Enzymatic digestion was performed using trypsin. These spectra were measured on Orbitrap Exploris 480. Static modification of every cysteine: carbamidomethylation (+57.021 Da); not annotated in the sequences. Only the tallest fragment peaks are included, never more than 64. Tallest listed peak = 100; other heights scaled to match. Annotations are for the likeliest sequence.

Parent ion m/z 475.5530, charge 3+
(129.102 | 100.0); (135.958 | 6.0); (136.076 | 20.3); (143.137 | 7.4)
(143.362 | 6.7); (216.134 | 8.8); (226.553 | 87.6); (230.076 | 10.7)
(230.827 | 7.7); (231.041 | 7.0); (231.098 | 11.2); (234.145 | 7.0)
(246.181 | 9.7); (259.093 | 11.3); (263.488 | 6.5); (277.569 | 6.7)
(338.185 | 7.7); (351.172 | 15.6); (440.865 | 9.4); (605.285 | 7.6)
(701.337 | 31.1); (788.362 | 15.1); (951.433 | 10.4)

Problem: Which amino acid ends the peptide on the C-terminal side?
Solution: Tyrosine (Y).

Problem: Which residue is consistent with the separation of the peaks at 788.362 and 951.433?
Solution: Here the gap is 163.071, a match for tyrosine (Y) with its residue mass of 163.063.

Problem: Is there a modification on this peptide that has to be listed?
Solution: No reportable modification.

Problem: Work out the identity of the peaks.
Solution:
338.185: y(2)
701.337: y(5)
351.172: y(5)++
788.362: y(6)
951.433: y(7)
216.134: b(2)
136.076: immonium Y

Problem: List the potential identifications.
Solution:
1. SKEEYSPHERY | almost certain

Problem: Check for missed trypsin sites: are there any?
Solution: After K2 and R10; 2 in total.

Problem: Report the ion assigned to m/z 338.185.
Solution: You are looking at y(2) at m/z 338.185, which corresponds to the last 2 residues (RY), charge 1+.